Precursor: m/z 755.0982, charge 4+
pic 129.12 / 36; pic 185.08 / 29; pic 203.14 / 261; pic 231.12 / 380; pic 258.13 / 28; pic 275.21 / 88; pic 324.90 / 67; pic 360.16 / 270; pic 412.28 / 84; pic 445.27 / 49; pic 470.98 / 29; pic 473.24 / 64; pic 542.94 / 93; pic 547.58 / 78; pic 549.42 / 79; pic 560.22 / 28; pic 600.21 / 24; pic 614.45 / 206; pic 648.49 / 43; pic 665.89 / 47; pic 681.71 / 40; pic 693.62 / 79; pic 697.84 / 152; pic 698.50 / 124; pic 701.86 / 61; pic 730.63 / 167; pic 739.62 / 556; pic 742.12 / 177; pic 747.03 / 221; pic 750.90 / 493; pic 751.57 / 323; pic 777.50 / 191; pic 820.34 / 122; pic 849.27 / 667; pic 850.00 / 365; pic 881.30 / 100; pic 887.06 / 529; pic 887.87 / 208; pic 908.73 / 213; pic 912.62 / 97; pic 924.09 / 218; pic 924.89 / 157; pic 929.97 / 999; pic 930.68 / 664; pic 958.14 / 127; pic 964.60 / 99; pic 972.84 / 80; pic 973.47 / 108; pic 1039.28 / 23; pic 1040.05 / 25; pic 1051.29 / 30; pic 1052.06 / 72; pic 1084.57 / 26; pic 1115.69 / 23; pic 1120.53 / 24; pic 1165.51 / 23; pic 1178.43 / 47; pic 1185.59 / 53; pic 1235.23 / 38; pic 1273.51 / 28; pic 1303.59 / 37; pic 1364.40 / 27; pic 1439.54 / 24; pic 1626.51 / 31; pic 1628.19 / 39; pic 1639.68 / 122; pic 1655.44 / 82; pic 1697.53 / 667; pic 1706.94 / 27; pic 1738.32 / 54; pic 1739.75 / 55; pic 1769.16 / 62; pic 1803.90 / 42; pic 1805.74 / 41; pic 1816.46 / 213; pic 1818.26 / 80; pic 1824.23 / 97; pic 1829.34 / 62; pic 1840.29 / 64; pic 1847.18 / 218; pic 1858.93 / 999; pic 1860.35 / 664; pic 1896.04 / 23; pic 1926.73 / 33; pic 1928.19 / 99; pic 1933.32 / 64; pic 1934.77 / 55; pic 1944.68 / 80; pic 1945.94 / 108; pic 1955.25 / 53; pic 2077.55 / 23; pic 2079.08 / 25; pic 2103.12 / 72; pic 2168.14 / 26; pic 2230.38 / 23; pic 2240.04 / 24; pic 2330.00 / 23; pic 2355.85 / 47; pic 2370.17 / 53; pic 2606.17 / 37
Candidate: TEEISEVKM[+15.9949]DAEFRHDSGYEVHHQK (confidence 0.99)
Modified residues: oxidation on M9 | Calculated mass: 3016.3621 Da | Mass error: +0.5 ppm | Matched intensity: 40% | Organism: Homo sapiens | Residues the ladder does not order: T1-E2, E6-V7, K8-D10, A11-E12, R14-H15, S17-G18
Peak labels:
129.12  y1-H2O
203.14  a2
231.12  b2
258.13  y2-NH3
275.21  y2
324.90  y5(2+)
360.16  b3
412.28  y3
445.27  a4
470.98  y7(2+)
473.24  b4
542.94  y9(2+)
547.58  y13(3+)
549.42  y4
560.22  b5
600.21  y10(2+)
614.45  y15(3+)
648.49  y5
747.03  y12(2+)
750.90  precursor-H2O(4+)
777.50  y6
820.34  y13(2+) or y20(3+)
849.27  y21(3+)
887.06  y22(3+)
929.97  y23(3+)
958.14  b24(3+)
1084.57  y9
1115.69  y18(2+)
1178.43  b10
1185.59  b20(2+)
1235.23  b21(2+)
1303.59  b22(2+)
1639.68  y13
2370.17  b20
2606.17  b22

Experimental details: Source species: Homo sapiens. Experimental condition: material: recombinant APP751 protein, in vitro kinase reaction; treatment: LRRK2 wild-type full-length kinase assay; extract: in-gel digest (SDS-PAGE). Proteins were proteolysed with trypsin. The measurements were made on Orbitrap Fusion. Fragment tolerance: 0.5 m/z.